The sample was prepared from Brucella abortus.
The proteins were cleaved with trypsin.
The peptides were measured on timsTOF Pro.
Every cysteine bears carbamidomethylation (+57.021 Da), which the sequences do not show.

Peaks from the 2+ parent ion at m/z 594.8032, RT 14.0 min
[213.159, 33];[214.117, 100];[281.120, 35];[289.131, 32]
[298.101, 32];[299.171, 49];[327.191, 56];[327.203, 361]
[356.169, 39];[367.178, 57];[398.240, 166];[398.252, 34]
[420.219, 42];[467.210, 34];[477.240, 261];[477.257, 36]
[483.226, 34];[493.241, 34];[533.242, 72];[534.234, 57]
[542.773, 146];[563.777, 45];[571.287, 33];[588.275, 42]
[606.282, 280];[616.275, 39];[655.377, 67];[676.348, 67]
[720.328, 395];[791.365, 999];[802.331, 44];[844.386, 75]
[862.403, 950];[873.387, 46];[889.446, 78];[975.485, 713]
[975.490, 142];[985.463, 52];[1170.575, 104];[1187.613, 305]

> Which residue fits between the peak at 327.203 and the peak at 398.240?
Subtraction gives 71.037, which matches the residue mass of alanine (A) (71.037).

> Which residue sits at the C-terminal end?
Arginine, i.e. R.

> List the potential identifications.
* NVLAANEGSTGR [0.99]

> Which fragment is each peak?
791.365 -> y8 | 862.403 -> y9 | 975.485 -> y10 | 720.328 -> y7 | 327.203 -> b3 | 606.282 -> y6 | 477.240 -> y5 | 398.240 -> b4 | 214.117 -> b2 | 844.386 -> y9-H2O | 420.219 -> y4 | 588.275 -> y6-H2O | 213.159 -> internal VL
Looks chimeric with: GQIIKDPCEK, 2+, precursor 594.31. Ions: 299.171 -> b3 | 533.242 -> y4 | 655.377 -> b6 | 889.446 -> y7